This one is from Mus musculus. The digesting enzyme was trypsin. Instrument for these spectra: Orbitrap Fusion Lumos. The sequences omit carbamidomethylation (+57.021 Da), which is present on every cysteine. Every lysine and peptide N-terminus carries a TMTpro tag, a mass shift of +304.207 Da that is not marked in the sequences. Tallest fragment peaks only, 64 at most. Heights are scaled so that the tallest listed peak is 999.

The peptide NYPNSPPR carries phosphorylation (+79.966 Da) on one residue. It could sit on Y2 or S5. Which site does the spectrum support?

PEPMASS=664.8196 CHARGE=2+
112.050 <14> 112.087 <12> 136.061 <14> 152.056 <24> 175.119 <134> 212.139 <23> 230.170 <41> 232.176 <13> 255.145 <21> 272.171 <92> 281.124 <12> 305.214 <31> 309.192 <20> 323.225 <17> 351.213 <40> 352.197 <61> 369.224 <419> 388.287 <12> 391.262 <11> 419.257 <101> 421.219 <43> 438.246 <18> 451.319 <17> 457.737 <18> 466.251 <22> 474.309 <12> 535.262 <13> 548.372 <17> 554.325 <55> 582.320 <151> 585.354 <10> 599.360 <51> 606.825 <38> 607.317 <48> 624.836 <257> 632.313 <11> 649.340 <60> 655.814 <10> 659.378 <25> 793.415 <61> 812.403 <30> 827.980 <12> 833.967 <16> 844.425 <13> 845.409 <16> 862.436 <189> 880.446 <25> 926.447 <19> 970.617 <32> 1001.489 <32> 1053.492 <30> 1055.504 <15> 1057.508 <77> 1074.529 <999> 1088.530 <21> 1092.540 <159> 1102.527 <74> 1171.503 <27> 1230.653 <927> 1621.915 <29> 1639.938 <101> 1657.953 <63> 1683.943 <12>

Site: S5. Peptide: NYPNS[Phospho]PPR. Ion(s) b2 at 582.320 and b4 at 793.415: match for S5, no match for Y2.

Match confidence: 99%
Peak annotations:
112.09	imm(R-NH3)
175.12	y1
255.15	y2-NH3
272.17	y2
305.21	cleaved tag
351.21	y3-H2O
352.20	y3-NH3
369.22	y3
391.26	a1
419.26	b1
438.25	y4-H3PO4
554.33	a2
582.32	b2
649.34	y6-H3PO4
655.81	precursor-H2O++
793.42	b4
812.40	y7-H3PO4
862.44	b5-H3PO4